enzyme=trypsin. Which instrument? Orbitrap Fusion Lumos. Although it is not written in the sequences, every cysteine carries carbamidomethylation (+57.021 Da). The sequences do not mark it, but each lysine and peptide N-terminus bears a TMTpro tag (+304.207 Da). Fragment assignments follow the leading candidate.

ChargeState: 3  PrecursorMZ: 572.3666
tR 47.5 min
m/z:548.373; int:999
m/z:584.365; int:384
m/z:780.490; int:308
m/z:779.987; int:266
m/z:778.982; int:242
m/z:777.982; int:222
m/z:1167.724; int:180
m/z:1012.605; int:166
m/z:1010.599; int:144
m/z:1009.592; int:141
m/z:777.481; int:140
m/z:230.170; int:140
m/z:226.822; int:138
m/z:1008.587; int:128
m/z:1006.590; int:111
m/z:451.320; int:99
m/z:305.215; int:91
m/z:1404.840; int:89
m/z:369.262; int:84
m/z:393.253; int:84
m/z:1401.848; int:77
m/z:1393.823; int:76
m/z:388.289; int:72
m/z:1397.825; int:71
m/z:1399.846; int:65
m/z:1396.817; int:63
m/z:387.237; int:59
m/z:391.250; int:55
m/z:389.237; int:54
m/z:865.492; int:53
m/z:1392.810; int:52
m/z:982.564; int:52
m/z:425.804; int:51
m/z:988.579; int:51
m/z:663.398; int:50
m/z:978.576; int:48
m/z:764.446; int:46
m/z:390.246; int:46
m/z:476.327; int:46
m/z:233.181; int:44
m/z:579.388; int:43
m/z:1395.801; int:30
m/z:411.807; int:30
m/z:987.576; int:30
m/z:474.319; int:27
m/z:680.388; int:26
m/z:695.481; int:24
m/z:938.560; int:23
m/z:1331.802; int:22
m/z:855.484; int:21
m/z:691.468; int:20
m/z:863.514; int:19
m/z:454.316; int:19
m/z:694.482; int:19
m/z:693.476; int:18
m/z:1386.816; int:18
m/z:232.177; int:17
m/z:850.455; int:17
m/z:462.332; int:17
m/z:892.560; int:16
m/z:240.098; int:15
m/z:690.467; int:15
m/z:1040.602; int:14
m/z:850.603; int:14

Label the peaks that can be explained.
{"y_1 +K": 451.32, "y_2 +P": 548.37, "y_3 +D": 663.40, "y_4 +T": 764.45, "y_5 +T": 865.49, "y_6 +L": 978.58, "b_1++ +K": 369.26, "b_2 +L": 850.60, "b_2++": 425.80, "b_3++ +T": 476.33, "b_5 +TD": 1167.72, "b_5++": 584.37, "intact tag": 305.22}

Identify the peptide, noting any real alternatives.
  KLTTDPK | very high

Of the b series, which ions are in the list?
b1, b2, b3 and b5.

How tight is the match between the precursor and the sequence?
The error is -1.8 ppm, given a calculated m/z of 572.3676.

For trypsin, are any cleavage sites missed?
n = 1; after K1.

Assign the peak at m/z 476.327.
The peak at m/z 476.327 is assigned to b_3++, which represents the first 3 residues (KLT), charge 2+.